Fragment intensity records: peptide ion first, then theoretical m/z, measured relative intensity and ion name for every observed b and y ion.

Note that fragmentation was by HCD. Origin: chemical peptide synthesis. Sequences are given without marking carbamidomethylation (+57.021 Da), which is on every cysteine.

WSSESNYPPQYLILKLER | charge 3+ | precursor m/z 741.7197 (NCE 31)
-----
175.119: 5 <y1>
274.119: 8 <b2>
304.162: 2 <y2>
361.151: 1 <b3>
386.258: 1 <y6++>
417.246: 5 <y3>
442.800: 1 <y7++>
490.193: 1 <b4>
524.332: 1 <y8++>
545.341: 6 <y4>
588.361: 2 <y9++>
636.887: 15 <y10++>
658.425: 10 <y5>
685.414: 100 <y11++>
691.268: 1 <b6>
766.945: 9 <y12++>
771.509: 9 <y6>
823.967: 2 <y13++>
854.332: 3 <b7>
867.483: 4 <y14++>
884.593: 7 <y7>
932.004: 2 <y15++>
975.520: 5 <y16++>
1019.036: 4 <y17++>
1047.656: 8 <y8>
1175.715: 2 <y9>
1272.767: 12 <y10>
1369.820: 15 <y11>
1532.884: 1 <y12>
-----

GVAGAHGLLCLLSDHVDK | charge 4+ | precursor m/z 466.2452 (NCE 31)
-----
147.113: 11 <y1>
157.097: 42 <b2>
228.134: 1 <b3>
249.637: 2 <y4++>
262.140: 12 <y2>
350.667: 9 <y6++>
361.208: 9 <y3>
407.209: 11 <y7++>
463.751: 2 <y8++>
498.267: 30 <y4>
502.929: 5 <y13+++>
525.282: 2 <b11++>
543.766: 4 <y9++>
545.615: 2 <y15+++>
569.294: 7 <y16+++>
600.308: 1 <y10++>
613.294: 16 <y5>
663.357: 1 <b8>
700.326: 100 <y6>
753.890: 4 <y13++>
776.441: 1 <b9>
813.410: 61 <y7>
926.494: 21 <y8>
1086.525: 6 <y9>
-----

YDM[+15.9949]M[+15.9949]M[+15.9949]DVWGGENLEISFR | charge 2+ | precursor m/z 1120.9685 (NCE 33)
-----
175.119: 12 <y1>
322.187: 8 <y2>
409.219: 41 <y3>
426.133: 11 <b3>
522.303: 23 <y4>
573.168: 7 <b4>
651.346: 22 <y5>
720.204: 2 <b5>
764.430: 7 <y6>
835.231: 9 <b6>
878.473: 16 <y7>
934.299: 7 <b7>
1007.516: 6 <y8>
1064.537: 18 <y9>
1121.559: 100 <y10>
1307.638: 69 <y11>
1406.706: 9 <y12>
1521.733: 6 <y13>
-----